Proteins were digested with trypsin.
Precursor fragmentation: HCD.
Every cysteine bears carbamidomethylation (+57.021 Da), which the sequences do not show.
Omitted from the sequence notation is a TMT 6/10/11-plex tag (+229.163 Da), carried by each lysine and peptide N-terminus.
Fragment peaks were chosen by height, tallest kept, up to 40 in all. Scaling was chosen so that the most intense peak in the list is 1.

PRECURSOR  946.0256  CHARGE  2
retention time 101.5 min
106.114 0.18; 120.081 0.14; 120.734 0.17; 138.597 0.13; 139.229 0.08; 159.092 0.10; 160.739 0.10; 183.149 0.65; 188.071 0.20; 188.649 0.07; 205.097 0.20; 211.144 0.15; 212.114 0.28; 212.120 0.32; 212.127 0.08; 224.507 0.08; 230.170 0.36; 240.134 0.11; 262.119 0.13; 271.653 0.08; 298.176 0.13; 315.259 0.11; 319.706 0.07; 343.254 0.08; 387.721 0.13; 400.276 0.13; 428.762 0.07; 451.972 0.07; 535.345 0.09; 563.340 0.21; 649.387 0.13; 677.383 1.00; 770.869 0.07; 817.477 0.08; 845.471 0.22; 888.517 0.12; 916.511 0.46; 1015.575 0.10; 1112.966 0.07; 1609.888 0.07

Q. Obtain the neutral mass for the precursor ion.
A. Neutral mass: 1890.037 Da; formula: (m/z − 1.00728) × 2.

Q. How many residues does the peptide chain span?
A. Residues: 16.

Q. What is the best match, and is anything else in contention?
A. IGYNPAAVAFVPISGW
How sure: 0.90

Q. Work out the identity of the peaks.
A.
120.081 → immonium F
159.092 → immonium W
183.149 → int PI-CO
205.097 → y1
211.144 → int PI
230.170 → tag ion
240.134 → int PAA
262.119 → y2
298.176 → int PIS
315.259 → a1
343.254 → b1
400.276 → b2
535.345 → a3
563.340 → b3
649.387 → a4
677.383 → b4
817.477 → a6
845.471 → b6
888.517 → a7
916.511 → b7
1015.575 → b8

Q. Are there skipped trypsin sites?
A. None present.